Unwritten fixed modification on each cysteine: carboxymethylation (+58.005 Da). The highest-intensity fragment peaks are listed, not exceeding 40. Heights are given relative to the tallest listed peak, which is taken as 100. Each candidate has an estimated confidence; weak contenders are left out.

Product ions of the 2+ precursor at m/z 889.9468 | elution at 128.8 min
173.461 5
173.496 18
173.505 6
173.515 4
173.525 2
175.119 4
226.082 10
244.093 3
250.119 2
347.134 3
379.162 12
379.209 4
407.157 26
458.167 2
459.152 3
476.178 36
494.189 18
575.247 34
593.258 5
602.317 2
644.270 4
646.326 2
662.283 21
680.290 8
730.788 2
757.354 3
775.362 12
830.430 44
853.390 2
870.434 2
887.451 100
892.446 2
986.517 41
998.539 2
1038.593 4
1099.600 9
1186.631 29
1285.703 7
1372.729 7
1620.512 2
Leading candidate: (+42.01)-SNYSVSLVGPAPWGFR
Assignment confidence: high
Modifications: acetylation on the N-terminus
Formula: C83H119N21O23
Error: +0.2 ppm
Explained intensity: 87%
Bonds covered: 10 of 15
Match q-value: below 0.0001
Protein match: PDZ and LIM domain 5 (PDLIM5, A0A8D1KNL1)
Organism: Sus scrofa
Neutral mass: 1777.879 Da
Order not shown by the fragments: S1-N2, P10-W13, G14-F15
Ions assigned:
- y1, 175.119
- y3, 379.209
- y7, 830.430
- y8, 887.451
- y9, 986.517
- y10, 1099.600
- y11, 1186.631
- y12, 1285.703
- y13, 1372.729
- b2, 244.093
- b3, 407.157
- b4, 494.189
- b5, 593.258
- b6, 680.290
- b8, 892.446
- y8-NH3, 870.434
- b2-H2O, 226.082
- b4-H2O, 476.178
- b5-H2O, 575.247
- b6-H2O, 662.283
- b7-H2O, 775.362
- a3, 379.162

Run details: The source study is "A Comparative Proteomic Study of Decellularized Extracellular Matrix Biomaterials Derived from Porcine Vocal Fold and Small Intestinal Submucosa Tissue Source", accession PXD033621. Biological source: Sus scrofa. Sample conditions: material: vocal fold; treatment: decellularized. Proteins were subjected to digestion with trypsin. Acquisition instrument: Orbitrap Fusion.